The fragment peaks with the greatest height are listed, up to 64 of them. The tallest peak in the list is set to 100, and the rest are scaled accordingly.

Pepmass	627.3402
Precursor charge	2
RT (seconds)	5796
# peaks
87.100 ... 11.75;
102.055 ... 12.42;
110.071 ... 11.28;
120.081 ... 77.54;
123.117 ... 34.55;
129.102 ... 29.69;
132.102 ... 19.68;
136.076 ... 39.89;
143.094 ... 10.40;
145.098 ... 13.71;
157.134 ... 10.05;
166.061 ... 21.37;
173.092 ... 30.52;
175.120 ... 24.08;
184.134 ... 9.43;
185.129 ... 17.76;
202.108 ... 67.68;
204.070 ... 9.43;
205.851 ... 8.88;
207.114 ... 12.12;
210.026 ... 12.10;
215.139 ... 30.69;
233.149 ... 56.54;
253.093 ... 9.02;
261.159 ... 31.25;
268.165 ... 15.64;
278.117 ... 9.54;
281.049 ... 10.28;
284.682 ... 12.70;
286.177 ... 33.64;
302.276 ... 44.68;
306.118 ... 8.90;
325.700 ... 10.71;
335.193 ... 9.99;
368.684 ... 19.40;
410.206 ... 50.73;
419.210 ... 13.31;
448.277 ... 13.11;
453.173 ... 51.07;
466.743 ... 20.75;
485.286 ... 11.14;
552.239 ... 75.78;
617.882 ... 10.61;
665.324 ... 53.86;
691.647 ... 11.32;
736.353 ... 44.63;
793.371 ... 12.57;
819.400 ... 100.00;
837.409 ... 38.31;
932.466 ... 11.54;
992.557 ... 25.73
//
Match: [+27.9949]-HSAEVLATLATL
Estimated confidence: 90%
Chemical formula: C55H92N14O19; Monoisotopic mass: 1252.6663 Da; Error: -0.4 ppm; Matched intensity: 52%; Cleavages seen: 9 of 11; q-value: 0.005; Organism: Ectocarpus siliculosus; Observed mass: 1252.666 Da; Stretches of unproven order: A3-E4, L9-A10
Assigned peaks:
132.102,y1+
233.149,y2+
166.061,b1+
253.093,b2+
453.173,b4+
552.239,b5+
665.324,b6+
368.684,b7++
837.409,b8+
419.210,b8++
215.139,y2-H2O+
286.177,y3-H2O+
306.118,b3-H2O+
819.400,b8-H2O+
410.206,b8-H2O++
466.743,b9-H2O++
145.098,int(AT-CO)
157.134,int(LA-CO)
173.092,int(AT)
185.129,int(LA)
102.055,imm. E
110.071,imm. H

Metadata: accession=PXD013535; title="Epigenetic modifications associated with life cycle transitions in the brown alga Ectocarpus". Derived from Ectocarpus siliculosus. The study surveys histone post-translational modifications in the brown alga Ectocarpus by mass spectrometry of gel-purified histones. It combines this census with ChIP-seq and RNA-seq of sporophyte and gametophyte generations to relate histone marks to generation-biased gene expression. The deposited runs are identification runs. Sample conditions: strain: Ec32; material: histones from isolated nuclei; extract: acid-extracted histones, SDS-PAGE gel band, protease digest. Proteolysis was carried out with trypsin. The mass spectrometer used was Q Exactive HF-X, with HCD as the fragmentation method.